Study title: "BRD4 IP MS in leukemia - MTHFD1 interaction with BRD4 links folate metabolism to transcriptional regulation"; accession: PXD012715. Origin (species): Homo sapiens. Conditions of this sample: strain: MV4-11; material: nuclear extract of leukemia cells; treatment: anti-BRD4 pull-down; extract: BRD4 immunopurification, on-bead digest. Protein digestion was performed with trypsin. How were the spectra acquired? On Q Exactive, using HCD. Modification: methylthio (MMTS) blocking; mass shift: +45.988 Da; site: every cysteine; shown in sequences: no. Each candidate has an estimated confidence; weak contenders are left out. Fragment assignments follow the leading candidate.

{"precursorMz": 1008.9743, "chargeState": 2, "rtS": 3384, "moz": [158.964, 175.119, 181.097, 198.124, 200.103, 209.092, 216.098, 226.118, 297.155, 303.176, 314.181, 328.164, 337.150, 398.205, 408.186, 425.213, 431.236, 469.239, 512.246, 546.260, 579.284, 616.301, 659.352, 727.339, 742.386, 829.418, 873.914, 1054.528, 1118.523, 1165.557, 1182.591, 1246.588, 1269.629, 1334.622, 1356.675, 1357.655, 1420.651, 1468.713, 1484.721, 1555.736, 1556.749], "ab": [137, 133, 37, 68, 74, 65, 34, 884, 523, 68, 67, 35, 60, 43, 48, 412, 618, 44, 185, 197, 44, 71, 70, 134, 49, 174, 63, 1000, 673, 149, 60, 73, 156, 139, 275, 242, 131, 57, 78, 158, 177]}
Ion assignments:
  175.119 y1
  303.176 y2
  431.236 y3
  546.260 y4
  659.352 y5
  1118.523 y9
  1246.588 y10
  1420.651 y12
  398.205 b4
  469.239 b5
  742.386 y6-CH4SO
  829.418 y7-CH4SO
  1054.528 y9-CH4SO
  1182.591 y10-CH4SO
  1555.736 y14-CH4SO
  579.284 b6-H2O
  297.155 internal-PQA
  328.164 internal-QAQ
  425.213 internal-PQAQ
  512.246 internal-PQAQS
  1556.749 y14-CH4SO M+1
Call: ATPQAQSSQPQSM[+15.9949]LDQQR [high]; ATPQAQSSQP[+15.9949]QSMLDQQR [very low]
Calculated mass: 2015.9331 Da | Intensity explained: 63% | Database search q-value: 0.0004 | Organism: Homo sapiens | Observed mass: 2015.934 Da